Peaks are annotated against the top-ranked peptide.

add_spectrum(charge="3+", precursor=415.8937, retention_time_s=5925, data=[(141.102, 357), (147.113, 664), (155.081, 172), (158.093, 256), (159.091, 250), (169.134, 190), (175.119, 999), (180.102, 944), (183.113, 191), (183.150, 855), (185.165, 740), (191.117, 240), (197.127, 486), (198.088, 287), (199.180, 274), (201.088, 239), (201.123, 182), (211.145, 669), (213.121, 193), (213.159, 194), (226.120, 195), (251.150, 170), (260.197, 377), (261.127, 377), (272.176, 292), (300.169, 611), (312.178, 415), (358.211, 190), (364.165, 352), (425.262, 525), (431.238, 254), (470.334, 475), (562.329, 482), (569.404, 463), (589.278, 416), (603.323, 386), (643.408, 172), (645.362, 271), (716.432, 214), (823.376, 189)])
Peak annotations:
m/z 147.113: y1
m/z 364.165: y3
m/z 589.278: y5
m/z 823.376: y7
m/z 213.159: b2
m/z 185.165: a2
Peptide: VIPLFSPQC(+57.02)GK 0.99
Modified residues: carbamidomethylation on C9 | Monoisotopic mass: 1244.6587 Da | Error: +0.4 ppm | Share of listed intensity explained: 17% | Bond coverage: 5 of 10

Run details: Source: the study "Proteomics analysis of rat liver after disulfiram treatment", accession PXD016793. The sample material stems from Rattus norvegicus. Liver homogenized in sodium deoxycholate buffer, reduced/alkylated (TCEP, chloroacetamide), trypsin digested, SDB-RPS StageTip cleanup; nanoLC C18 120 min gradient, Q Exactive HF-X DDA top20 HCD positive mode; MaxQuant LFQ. Sample conditions: strain: Sprague-Dawley; material: liver; treatment: disulfiram; dose: 100 mg/kg body weight; medium: standard diet; time: 12 weeks. Peptides were produced with trypsin as the protease. Fragmentation | HCD.